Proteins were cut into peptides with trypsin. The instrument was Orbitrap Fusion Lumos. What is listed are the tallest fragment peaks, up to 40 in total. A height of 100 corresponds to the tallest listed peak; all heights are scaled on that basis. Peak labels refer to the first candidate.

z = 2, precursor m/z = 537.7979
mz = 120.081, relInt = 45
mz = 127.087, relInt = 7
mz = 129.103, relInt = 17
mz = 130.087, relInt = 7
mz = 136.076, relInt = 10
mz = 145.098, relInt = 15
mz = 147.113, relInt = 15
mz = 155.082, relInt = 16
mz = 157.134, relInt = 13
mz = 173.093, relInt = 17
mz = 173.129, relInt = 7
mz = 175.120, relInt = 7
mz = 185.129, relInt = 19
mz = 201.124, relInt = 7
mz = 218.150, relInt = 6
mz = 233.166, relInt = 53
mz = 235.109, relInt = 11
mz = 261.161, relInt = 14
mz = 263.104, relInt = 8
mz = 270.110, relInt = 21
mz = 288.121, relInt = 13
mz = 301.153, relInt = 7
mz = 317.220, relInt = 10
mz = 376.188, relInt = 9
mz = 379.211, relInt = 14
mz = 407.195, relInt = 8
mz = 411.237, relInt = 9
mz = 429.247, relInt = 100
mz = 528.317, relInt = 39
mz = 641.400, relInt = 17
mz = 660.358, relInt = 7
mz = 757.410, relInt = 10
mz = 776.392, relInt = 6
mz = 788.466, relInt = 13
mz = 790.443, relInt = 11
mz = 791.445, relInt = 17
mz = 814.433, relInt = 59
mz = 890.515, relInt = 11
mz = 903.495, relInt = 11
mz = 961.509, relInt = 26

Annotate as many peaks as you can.
ion	m/z
y1+ +K	147.113
y2+ +A	218.150
y3+ +V	317.220
y6+ +DEV	660.358
y7+ +P	757.410
y7++	379.211
y8+ +G	814.433
y9+ +F	961.509
b2+ +IF	261.161
y1-H2O+	129.103
y1-NH3+	130.087
y2-NH3+	201.124
a2+	233.166
GPD internal	270.110
imm. F	120.081

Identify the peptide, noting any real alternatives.
IFGPDEVVAK
Posterior probability: 0.99
Lower-ranked matches: n/a